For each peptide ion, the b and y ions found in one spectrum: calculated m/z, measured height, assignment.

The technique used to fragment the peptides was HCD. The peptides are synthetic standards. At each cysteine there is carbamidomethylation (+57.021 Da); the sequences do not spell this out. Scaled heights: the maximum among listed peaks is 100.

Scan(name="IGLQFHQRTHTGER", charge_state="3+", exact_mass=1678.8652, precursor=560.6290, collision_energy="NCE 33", mz=np.array([171.1128, 175.1190, 284.1969, 428.7228, 462.2307, 492.7521, 541.2987, 561.2816, 599.2896, 634.8158, 698.8451, 700.3373, 755.3871, 783.8978]), rel_int=np.array([8, 10, 2, 5, 4, 10, 2, 100, 1, 39, 37, 3, 15, 64]), ion=["b2", "y1", "b3", "y7²⁺", "y4", "y8²⁺", "b9²⁺", "y9²⁺", "y5", "y10²⁺", "y11²⁺", "y6", "y12²⁺", "y13²⁺"])

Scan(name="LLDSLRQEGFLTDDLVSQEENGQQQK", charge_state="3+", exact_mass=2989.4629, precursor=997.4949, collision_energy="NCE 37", mz=np.array([147.1128, 227.1754, 275.1714, 342.2024, 403.2299, 429.2344, 506.7747, 531.2885, 580.3090, 588.3100, 698.4196, 702.3529, 802.4017, 826.4781, 831.3955, 955.5208, 960.4381, 1012.5422, 1088.4967, 1159.6106, 1175.5287, 1272.6947, 1274.5972, 1373.7423, 1488.7693, 1603.7963, 1716.8802, 1815.9487]), rel_int=np.array([22, 28, 19, 15, 25, 7, 7, 13, 17, 56, 27, 42, 12, 9, 36, 52, 50, 37, 10, 100, 95, 48, 19, 5, 16, 56, 9, 8]), ion=["y1", "b2", "y2", "b3", "y3", "b4", "b9²⁺", "y4", "b10²⁺", "y5", "b6", "y6", "b14²⁺", "b7", "y7", "b8", "y8", "b9", "y9", "b10", "y10", "b11", "y11", "b12", "b13", "b14", "b15", "b16"])

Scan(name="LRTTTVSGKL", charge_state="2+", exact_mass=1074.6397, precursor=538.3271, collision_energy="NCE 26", mz=np.array([132.1019, 260.1969, 270.1924, 317.2183, 404.2504, 472.7798, 481.7851, 503.3188, 573.3355, 672.4039, 705.4141, 759.4359, 806.4618, 816.4574, 944.5524]), rel_int=np.array([6, 16, 3, 14, 16, 35, 53, 2, 10, 66, 3, 67, 6, 100, 13]), ion=["y1", "y2", "b2", "y3", "y4", "b9²⁺", "y9²⁺", "y5", "b5", "b6", "y7", "b7", "y8", "b8", "b9"])

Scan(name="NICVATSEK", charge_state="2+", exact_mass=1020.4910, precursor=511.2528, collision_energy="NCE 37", mz=np.array([147.1128, 228.1343, 276.1554, 363.1874, 388.1649, 464.2351, 535.2722, 634.3406, 794.3713]), rel_int=np.array([22, 25, 12, 45, 14, 52, 72, 43, 100]), ion=["y1", "b2", "y2", "y3", "b3", "y4", "y5", "y6", "y7"])

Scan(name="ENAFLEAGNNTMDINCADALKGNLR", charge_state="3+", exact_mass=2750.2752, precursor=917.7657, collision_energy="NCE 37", mz=np.array([175.1190, 244.0928, 315.1299, 459.2674, 587.3624, 700.4464, 771.4835, 957.5476, 1117.5782, 1231.6212, 1344.7052, 1459.7322]), rel_int=np.array([88, 91, 98, 83, 48, 35, 100, 33, 43, 70, 26, 48]), ion=["y1", "b2", "b3", "y4", "y5", "y6", "y7", "y9", "y10", "y11", "y12", "y13"])